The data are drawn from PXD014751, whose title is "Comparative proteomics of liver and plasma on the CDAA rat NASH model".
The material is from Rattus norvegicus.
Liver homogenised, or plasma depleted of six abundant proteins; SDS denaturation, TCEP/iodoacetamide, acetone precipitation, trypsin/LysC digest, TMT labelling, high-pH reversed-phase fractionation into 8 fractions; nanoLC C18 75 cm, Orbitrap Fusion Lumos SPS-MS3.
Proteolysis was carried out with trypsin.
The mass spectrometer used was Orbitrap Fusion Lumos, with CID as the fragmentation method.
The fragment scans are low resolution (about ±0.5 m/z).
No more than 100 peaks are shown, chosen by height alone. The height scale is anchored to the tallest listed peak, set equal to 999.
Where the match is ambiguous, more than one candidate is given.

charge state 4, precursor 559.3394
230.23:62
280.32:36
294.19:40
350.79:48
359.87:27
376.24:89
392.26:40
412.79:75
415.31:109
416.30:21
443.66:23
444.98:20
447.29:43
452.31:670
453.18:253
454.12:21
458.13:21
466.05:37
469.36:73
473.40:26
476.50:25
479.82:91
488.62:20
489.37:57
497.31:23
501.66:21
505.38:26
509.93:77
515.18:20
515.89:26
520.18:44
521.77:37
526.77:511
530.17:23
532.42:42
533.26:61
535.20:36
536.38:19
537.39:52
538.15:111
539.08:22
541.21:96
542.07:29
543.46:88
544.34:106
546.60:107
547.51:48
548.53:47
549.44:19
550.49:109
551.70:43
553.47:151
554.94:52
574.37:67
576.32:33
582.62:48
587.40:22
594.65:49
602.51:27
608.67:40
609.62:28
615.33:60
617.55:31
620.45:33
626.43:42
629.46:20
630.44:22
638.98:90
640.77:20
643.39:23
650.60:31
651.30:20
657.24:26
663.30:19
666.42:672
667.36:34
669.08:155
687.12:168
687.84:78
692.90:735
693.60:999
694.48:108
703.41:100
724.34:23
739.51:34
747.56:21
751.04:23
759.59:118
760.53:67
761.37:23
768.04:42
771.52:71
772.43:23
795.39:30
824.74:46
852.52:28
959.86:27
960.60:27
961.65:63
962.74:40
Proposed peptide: [+229.1629]-K[+229.1629]LEEEEDGK[+229.1629]LK[+229.1629]
Est. probability: 99%
Molecular formula: C88[13C]16H176N18[15N]4O30 | Precursor error: -2.5 ppm | Explained intensity: 24% | Protein match: DNA topoisomerase 1 (Top1, Q9WUL0) | Position in protein: 166-176 | Measured neutral mass: 2233.328 Da | Order not shown by the fragments: L2-E3, E6-D7, G8-K9
Identified fragments: 376.24 y1; 489.37 y2; 452.31 y4^2; 638.98 y7^2; 703.41 y8^2; 587.40 b1; 415.31 b3^2; 479.82 b4^2; 544.34 b5^2; 666.42 b7^2